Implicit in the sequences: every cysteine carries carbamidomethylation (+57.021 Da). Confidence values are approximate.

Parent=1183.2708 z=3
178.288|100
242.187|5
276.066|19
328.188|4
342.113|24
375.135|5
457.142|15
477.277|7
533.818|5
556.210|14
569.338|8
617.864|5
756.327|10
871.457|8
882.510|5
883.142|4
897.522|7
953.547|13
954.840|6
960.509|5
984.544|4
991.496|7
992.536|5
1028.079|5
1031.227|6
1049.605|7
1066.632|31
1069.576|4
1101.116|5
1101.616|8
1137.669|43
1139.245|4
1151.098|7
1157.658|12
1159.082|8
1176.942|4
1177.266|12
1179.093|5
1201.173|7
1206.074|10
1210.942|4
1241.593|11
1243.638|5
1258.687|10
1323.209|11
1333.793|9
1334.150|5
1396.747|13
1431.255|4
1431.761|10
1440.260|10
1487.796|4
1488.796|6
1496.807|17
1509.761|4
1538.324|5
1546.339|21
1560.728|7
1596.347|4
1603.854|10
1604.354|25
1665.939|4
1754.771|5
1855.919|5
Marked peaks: 342.113 y2+; 457.142 y3+; 556.210 y4+; 756.327 y6+; 1754.771 y14+; 1206.074 y20++; 1241.593 y21++; 882.510 b7+; 953.547 b8+; 477.277 b8++; 1066.632 b9+; 533.818 b9++; 1137.669 b10+; 569.338 b10++; 617.864 b11++; 1333.793 b12+; 1665.939 b15+; 897.522 b16++; 1101.116 b19++; 1157.658 b20++; 1201.173 b21++; 1258.687 b22++; 1323.209 b23++; 1396.747 b24++; 1440.260 b25++; 1496.807 b26++; 1546.339 b27++; 1603.854 b28++; 1049.605 b9-NH3+; 1431.255 b25-H2O++; 1487.796 b26-H2O++; 1177.266 precursor-H2O+++; 276.066 internal-DC; 328.188 internal-LVD; 375.135 internal-VDC; 1101.616 b19++ iso1; 1431.761 b25-H2O++ iso1; 1604.354 b28++ iso1
Putative peptide: QLREELLAIAPVFGQKPYFLSDEFSLVDCY
Estimated probability: 98%
Modified residues: only the fixed ones
Elemental formula: C165H247N37O48S
Calculated mass: 3546.7745 Da
Intensity explained: 65%
Bonds covered: 18 of 29
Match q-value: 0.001
Source protein: Stringent starvation protein A (sspA, P0ACA5)
Protein positions: 131-160
Organism: Escherichia coli
Specificity: one end was not made by the enzyme
Order not fixed by the main ion series: Q1-L7, F13-Q15, P17-F19, C29-Y30

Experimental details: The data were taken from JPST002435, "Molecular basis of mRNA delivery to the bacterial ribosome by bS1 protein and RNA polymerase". This one is from Escherichia coli. The sample: fraction: peptide SEC fraction 5. Digestion protease: trypsin. MS instrument: Orbitrap Fusion Lumos | fragmentation: HCD.